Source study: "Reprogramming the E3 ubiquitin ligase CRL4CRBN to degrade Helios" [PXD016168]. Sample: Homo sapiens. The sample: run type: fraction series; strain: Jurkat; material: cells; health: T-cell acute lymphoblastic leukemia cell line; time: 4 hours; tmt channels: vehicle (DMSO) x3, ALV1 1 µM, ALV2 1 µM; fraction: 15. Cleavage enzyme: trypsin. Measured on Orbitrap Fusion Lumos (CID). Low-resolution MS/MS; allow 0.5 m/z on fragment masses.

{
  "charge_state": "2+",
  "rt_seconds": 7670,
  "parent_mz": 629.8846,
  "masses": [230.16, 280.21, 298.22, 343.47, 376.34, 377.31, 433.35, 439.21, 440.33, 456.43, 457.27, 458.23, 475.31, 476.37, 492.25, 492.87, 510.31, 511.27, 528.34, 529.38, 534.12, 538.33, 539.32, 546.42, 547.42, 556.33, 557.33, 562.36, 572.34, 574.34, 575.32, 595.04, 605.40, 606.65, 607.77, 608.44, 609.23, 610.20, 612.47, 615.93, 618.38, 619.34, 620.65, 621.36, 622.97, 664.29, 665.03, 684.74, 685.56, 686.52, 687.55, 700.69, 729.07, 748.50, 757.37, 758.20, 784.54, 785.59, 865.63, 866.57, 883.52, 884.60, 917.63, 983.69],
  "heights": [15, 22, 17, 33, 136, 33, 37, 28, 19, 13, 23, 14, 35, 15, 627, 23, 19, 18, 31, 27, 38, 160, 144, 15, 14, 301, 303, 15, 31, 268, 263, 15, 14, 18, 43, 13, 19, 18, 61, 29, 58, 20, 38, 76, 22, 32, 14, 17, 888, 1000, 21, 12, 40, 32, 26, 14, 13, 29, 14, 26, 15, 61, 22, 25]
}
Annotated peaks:
y1	376.34
y4	685.56
y4 2+	343.47
y7 2+	492.25
b5	574.34
b4-H2O	457.27
b5-H2O	556.33
y1 M+1	377.31
Candidate sequences:
* EFPTVPLVK(+229.16), strong, 95%
Intensity explained: 42%; Backbone bonds with an ion: 3 of 8; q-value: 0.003; Protein match: UTP--glucose-1-phosphate uridylyltransferase (UGP2, Q16851); Location: 423-431; Species: Homo sapiens; Measured neutral mass: 1257.755 Da; Order not shown by the fragments: E1-F2, P3-V5, P6-V8